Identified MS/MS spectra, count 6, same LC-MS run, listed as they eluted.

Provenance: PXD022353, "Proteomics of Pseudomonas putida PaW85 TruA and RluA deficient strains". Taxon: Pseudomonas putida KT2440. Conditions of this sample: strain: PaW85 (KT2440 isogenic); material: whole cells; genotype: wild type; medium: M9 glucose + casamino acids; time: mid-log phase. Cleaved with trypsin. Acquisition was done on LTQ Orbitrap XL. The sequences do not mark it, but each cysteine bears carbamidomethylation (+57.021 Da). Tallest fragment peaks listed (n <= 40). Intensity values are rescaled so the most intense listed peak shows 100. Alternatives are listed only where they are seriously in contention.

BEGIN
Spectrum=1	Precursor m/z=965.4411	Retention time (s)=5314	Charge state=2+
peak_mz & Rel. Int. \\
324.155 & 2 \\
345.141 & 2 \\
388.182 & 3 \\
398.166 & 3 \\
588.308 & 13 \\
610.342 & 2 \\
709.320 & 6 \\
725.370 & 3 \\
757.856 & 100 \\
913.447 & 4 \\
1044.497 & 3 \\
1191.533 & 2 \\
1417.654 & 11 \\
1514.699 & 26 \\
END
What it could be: {"ASEGAPPEFMSTHPASASR": "90%"}
Calculated monoisotopic mass: 1928.8687 Da; Order taken from the database: A1-G4, P7-F9, S11-T12, P14-R19
Peak assignments:
* 324.155 = int PPE
* 345.141 = b4
* 398.166 = b5-18
* 588.308 = y6
* 725.370 = y7
* 757.856 = y14^2+
* 913.447 = y9
* 1044.497 = y10
* 1417.654 = y13
* 1514.699 = y14

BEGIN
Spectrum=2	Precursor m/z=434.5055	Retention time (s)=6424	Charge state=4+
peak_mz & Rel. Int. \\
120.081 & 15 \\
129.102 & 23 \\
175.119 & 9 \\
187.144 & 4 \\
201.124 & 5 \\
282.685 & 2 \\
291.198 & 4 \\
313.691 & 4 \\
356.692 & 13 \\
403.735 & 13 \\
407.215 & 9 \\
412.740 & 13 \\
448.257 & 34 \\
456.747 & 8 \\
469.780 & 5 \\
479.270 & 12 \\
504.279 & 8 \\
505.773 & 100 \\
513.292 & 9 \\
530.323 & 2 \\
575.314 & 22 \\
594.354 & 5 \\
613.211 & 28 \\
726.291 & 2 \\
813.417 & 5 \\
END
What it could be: {"KRPNLTIVTHALTDR": "99%"}
Calculated monoisotopic mass: 1733.9901 Da; Order taken from the database: K1-T6, L12-D14
Peak assignments:
* 175.119 = y1
* 356.692 = y6^2+
* 407.215 = y7^2+
* 456.747 = y8^2+
* 479.270 = b4-17
* 504.279 = y4
* 513.292 = y9^2+
* 575.314 = y5
* 813.417 = y7

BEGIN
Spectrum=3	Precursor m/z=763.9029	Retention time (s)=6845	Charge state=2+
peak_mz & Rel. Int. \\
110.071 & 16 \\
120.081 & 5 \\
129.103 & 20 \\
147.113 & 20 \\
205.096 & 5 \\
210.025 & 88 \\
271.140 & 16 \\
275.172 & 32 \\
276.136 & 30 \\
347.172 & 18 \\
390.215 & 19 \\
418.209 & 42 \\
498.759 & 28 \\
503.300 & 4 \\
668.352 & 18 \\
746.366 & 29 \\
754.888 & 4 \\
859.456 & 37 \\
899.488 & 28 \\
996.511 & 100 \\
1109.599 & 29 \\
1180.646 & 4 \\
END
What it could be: {"FGAAAIHIEDQVGAK": "99%"}
Calculated monoisotopic mass: 1525.7889 Da; Order taken from the database: F1-G2, E9-V12, G13-A14
Peak assignments:
* 110.071 = Imm-H
* 120.081 = Imm-F
* 129.103 = y1-18
* 147.113 = y1
* 205.096 = b2
* 271.140 = int GAAA
* 275.172 = y3
* 276.136 = b3
* 347.172 = b4
* 390.215 = a5
* 418.209 = b5
* 498.759 = y9^2+
* 668.352 = b7
* 746.366 = y7
* 754.888 = precursor-18^2+
* 859.456 = y8
* 996.511 = y9
* 1109.599 = y10
* 1180.646 = y11

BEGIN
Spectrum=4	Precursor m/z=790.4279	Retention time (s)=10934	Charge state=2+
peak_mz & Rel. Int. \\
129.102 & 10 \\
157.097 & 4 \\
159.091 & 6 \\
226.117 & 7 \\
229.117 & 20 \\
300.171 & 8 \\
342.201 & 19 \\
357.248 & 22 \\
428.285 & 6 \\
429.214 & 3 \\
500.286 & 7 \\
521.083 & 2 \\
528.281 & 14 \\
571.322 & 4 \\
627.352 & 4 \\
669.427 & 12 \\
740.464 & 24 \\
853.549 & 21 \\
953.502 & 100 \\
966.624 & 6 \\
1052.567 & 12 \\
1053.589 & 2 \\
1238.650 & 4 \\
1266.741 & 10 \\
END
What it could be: {"VELWVPVADAEPVR": "90%"}
Calculated monoisotopic mass: 1578.8406 Da; Order taken from the database: V1-E2, P6-D9, E11-R14
Peak assignments:
* 159.091 = Imm-W
* 229.117 = b2
* 300.171 = int LW
* 342.201 = b3
* 429.214 = int ELW
* 500.286 = y4
* 528.281 = b4
* 571.322 = y5
* 627.352 = b5
* 953.502 = y9
* 1052.567 = y10
* 1238.650 = y11
Further peaks fit a co-eluting peptide: GVSAGDQLIAGALAPIK [z=2] - b2 157.097, y3 357.248, y4 428.285, y7 669.427, y8 740.464, y9 853.549, y13 1266.741

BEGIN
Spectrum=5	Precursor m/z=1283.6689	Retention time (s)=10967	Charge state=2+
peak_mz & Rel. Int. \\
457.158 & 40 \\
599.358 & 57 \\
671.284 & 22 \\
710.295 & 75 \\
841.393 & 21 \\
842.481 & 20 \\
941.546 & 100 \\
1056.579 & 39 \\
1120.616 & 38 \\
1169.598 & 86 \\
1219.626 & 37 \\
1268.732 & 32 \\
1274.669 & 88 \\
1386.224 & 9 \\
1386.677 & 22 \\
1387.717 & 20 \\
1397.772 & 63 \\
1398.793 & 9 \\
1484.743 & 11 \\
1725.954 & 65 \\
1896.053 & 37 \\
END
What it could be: {"(-17.03)-QTDELTGLTNIEVLDVKDRPAAGK": "90%"}
Calculated monoisotopic mass: 2565.3286 Da; Order taken from the database: Q1-E4, L5-T6, G7-L8, T9-I11, V13-L14, K17-D18, R19-K24
Peak assignments:
* 457.158 = b4
* 599.358 = y6
* 671.284 = b6
* 710.295 = b7-18
* 841.393 = b8
* 842.481 = y8
* 941.546 = y9
* 1056.579 = y10
* 1219.626 = y23-17^2+
* 1268.732 = y12
* 1274.669 = precursor-18^2+
* 1397.772 = y13
* 1725.954 = y16
* 1896.053 = y18

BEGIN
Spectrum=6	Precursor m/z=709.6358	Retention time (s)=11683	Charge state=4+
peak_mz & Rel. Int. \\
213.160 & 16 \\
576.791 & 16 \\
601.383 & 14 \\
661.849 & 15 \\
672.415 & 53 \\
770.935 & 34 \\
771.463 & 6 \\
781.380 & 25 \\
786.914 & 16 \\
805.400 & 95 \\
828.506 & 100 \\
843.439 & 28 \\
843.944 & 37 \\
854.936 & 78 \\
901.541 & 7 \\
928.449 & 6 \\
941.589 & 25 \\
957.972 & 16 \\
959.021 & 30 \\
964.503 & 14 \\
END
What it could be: {"YRPQLHIDEVATGEVWLGVAALNRK": "90%"}
Calculated monoisotopic mass: 2834.5191 Da; Order taken from the database: Y1-E9, V10-A11, T12-E14, G18-V19, A21-K25
Peak assignments:
* 576.791 = b9^2+
* 601.383 = y5
* 661.849 = b11^2+
* 672.415 = y6
* 805.400 = b14^2+
* 828.506 = y8
* 854.936 = b15^2+
* 941.589 = y9